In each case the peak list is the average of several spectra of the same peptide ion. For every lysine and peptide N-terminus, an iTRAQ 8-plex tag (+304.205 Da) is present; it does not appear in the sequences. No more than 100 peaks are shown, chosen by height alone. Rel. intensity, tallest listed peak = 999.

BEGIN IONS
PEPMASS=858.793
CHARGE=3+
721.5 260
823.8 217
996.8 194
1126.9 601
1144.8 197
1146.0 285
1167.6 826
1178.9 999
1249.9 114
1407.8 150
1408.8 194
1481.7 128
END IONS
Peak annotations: y3+ +NKR = 721.5, y8+ = 1249.9, y10+ +GT = 1407.8, b8+ = 1167.6, b11-H2O+ = 1408.8
Candidate: EM[Oxidation]TTIVGDGTTQEAVNKR (confidence 0.60)

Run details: Derived from Arabidopsis thaliana. Note that fragmentation was by CID. MS2 resolution: low (0.5 m/z tolerance).